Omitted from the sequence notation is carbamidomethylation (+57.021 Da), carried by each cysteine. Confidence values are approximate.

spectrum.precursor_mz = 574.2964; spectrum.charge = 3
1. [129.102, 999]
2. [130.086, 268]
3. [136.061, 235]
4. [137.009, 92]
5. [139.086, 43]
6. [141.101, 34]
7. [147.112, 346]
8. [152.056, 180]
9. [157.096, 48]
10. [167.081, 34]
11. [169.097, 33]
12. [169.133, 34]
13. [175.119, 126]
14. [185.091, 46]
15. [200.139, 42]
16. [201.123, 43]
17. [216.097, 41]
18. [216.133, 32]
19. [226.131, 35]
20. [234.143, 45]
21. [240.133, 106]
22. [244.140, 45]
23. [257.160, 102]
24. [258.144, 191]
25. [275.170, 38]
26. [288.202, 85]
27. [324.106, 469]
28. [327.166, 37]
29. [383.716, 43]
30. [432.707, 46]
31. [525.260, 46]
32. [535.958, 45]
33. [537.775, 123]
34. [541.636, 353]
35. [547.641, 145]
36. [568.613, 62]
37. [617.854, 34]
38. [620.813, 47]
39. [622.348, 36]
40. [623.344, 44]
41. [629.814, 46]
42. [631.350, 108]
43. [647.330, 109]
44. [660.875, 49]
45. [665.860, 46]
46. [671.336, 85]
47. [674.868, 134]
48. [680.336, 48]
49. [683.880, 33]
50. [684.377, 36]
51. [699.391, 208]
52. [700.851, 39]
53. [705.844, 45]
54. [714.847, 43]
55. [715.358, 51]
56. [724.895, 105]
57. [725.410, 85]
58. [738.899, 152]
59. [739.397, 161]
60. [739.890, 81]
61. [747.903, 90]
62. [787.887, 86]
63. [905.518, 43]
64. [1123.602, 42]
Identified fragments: 129.102 is y_1-H2O, 130.086 is y_1-NH3, 147.112 is y_1, 157.096 is internal-PS-CO, 167.081 is internal-PS-H2O, 185.091 is internal-PS, 216.097 is internal-SQ, 226.131 is b_2-H3PO4, 257.160 is y_2-H2O, 258.144 is y_2-NH3, 275.170 is y_2, 324.106 is b_2, 383.716 is b_7-H3PO4²⁺, 432.707 is b_7²⁺, 537.775 is b_9²⁺, 541.636 is parent-H3PO4³⁺, 568.613 is parent-NH3³⁺, 620.813 is b_11-H2O²⁺, 629.814 is b_11²⁺, 631.350 is b_12-H3PO4²⁺, 647.330 is y_6, 671.336 is b_12-H2O²⁺, 674.868 is b_13-H3PO4²⁺, 680.336 is b_12²⁺, 699.391 is y_13²⁺, 714.847 is b_13-H2O²⁺, 738.899 is b_14-H3PO4²⁺, 739.397 is b_14-H3PO4²⁺ M+1, 787.887 is b_14²⁺
Possible peptides:
- RS[Phospho]PVSTRPLPSTSQK	fair
- RSPVS[Phospho]TRPLPSTSQK	speculative
- RSPVST[Phospho]RPLPSTSQK	speculative
These differ only in where the modification sits.
Protein match: LSM14A mRNA processing body assembly factor (LSM14A, A0A1D5R7S2); Protein positions: 215-229; Protein's organism: Macaca mulatta; Precursor neutral mass: 1719.867 Da

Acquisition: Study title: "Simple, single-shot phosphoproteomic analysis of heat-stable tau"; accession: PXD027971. Species listed for the study: Macaca mulatta and Rattus norvegicus. Cleavage enzyme: trypsin. Spectrometer: Q Exactive.